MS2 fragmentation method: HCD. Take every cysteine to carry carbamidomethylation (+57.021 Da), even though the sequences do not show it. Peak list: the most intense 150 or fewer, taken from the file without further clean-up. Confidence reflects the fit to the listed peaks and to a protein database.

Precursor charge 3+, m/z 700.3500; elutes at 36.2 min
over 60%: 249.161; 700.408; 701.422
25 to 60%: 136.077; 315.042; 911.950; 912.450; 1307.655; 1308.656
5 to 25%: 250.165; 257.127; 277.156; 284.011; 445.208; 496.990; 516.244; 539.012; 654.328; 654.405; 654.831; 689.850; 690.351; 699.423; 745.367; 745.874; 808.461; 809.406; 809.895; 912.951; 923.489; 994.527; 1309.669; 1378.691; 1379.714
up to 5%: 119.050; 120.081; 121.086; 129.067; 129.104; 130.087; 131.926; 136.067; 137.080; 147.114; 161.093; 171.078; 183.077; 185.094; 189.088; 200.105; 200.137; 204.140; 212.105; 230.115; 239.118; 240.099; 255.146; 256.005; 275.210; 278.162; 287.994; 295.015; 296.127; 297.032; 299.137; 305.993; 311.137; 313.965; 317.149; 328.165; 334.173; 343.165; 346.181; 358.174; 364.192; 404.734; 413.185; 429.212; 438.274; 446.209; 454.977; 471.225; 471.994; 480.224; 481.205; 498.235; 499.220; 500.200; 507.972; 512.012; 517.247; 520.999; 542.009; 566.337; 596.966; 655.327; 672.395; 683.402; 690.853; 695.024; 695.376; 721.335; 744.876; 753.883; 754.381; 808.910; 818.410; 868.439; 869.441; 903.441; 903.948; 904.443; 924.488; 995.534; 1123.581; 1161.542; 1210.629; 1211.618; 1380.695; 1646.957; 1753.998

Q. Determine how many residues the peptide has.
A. Peptide length = 18 residues.

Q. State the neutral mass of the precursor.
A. Take the m/z, subtract 1.00728, multiply what remains by 3, and you get 2098.028 Da.

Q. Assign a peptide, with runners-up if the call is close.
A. YISTQQAPSEADLEQYKK
Assignment confidence: high

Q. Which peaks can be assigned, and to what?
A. 147.114 y1, 275.210 y2, 438.274 y3, 566.337 y4, 695.376 y5, 808.461 y6, 404.734 y6 2+, 923.489 y7, 994.527 y8, 1307.655 y11, 654.328 y11 2+, 1378.691 y12, 689.850 y12 2+, 753.883 y13 2+, 868.439 y15 2+, 911.950 y16 2+, 277.156 b2, 364.192 b3, 129.104 y1-H2O, 130.087 y1-NH3, 744.876 y13-H2O 2+, 745.367 y13-NH3 2+, 808.910 y14-H2O 2+, 903.441 y16-NH3 2+, 346.181 b3-H2O, 249.161 a2, 161.093 internal ST-CO, 171.078 internal ST-H2O, 185.094 internal PS, 189.088 internal ST, 200.105 internal QA, 212.105 internal TQ-H2O, 230.115 internal TQ, 257.127 internal QQ, 299.137 internal STQ-H2O, 317.149 internal STQ, 328.165 internal QQA, 358.174 internal TQQ, 429.212 internal TQQA, 445.208 internal STQQ, 500.200 internal PSEAD, 136.077 imm. Y, 137.080 imm. Y iso1, 250.165 a2 iso1, 278.162 b2 iso1, 446.209 internal STQQ iso1, 654.831 y11 2+ iso1, 655.327 y11 2+ iso2, 690.351 y12 2+ iso1, 690.853 y12 2+ iso2, 745.874 y13-NH3 2+ iso1, 754.381 y13 2+ iso1, 903.948 y16-NH3 2+ iso1, 904.443 y16-NH3 2+ iso2, 912.450 y16 2+ iso1, 912.951 y16 2+ iso2, 924.488 y7 iso1, 995.534 y8 iso1, 1308.656 y11 iso1, 1309.669 y11 iso2

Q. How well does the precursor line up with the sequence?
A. Using the theoretical m/z of 700.3479, one obtains an error of +3.0 ppm.

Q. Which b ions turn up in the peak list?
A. b2 and b3.